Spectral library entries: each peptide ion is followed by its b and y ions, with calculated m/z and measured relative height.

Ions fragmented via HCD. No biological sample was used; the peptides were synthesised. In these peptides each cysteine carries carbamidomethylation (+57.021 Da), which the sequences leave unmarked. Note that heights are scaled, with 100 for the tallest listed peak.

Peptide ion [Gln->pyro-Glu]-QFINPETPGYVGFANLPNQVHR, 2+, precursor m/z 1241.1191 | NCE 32
m/z 175.119; y 24; label y1 | m/z 259.108; y 1; label b2 | m/z 312.178; y 28; label y2 | m/z 372.192; y 32; label b3 | m/z 411.246; y 12; label y3 | m/z 486.235; y 44; label b4
m/z 539.305; y 5; label y4 | m/z 583.287; y 13; label b5 | m/z 626.831; y 1; label y11(2+) | m/z 653.348; y 4; label y5 | m/z 676.365; y 2; label y12(2+) | m/z 712.330; y 12; label b6
m/z 750.401; y 100; label y6 | m/z 757.897; y 2; label y13(2+) | m/z 786.408; y 2; label y14(2+) | m/z 813.378; y 16; label b7 | m/z 834.934; y 41; label y15(2+) | m/z 863.485; y 18; label y7
m/z 885.458; y 14; label y16(2+) | m/z 967.452; y 1; label b9 | m/z 977.528; y 22; label y8 | m/z 998.505; y 21; label y18(2+) | m/z 1048.565; y 26; label y9 | m/z 1055.527; y 3; label y19(2+)
m/z 1195.633; y 13; label y10 | m/z 1252.655; y 64; label y11 | m/z 1351.723; y 28; label y12 | m/z 1514.786; y 5; label y13 | m/z 1571.808; y 8; label y14 | m/z 1668.860; y 85; label y15
m/z 1769.908; y 9; label y16 | m/z 1898.951; y 1; label y17 | m/z 1996.004; y 2; label y18

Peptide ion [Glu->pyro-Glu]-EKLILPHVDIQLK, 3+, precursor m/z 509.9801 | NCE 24
m/z 147.113; y 5; label y1 | m/z 240.134; y 41; label b2 | m/z 260.197; y 3; label y2 | m/z 353.218; y 25; label b3 | m/z 388.255; y 1; label y3 | m/z 407.253; y 23; label b7(2+)
m/z 426.751; y 26; label y7(2+) | m/z 456.787; y 5; label b8(2+) | m/z 466.302; y 38; label b4 | m/z 475.277; y 61; label y8(2+) | m/z 501.340; y 6; label y4 | m/z 514.300; y 4; label b9(2+)
m/z 531.819; y 100; label y9(2+) | m/z 570.842; y 2; label b10(2+) | m/z 579.386; y 12; label b5 | m/z 588.361; y 34; label y10(2+) | m/z 616.366; y 12; label y5 | m/z 634.872; y 5; label b11(2+)
m/z 644.903; y 61; label y11(2+) | m/z 676.439; y 2; label b6 | m/z 691.414; y 3; label b12(2+) | m/z 715.435; y 19; label y6 | m/z 813.498; y 3; label b7 | m/z 852.494; y 5; label y7
m/z 949.547; y 9; label y8

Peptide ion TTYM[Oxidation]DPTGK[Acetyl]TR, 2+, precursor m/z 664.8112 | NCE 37
m/z 175.119; y 3; label y1 | m/z 203.103; y 9; label b2 | m/z 276.167; y 6; label y2 | m/z 351.201; y 5; label y6(2+) | m/z 366.166; y 3; label b3 | m/z 446.272; y 2; label y3
m/z 482.232; y 1; label y8(2+) | m/z 503.294; y 8; label y4 | m/z 513.201; y 1; label b4 | m/z 563.763; y 1; label y9(2+) | m/z 604.341; y 7; label y5 | m/z 701.394; y 100; label y6
m/z 816.421; y 22; label y7 | m/z 963.456; y 6; label y8 | m/z 1126.520; y 2; label y9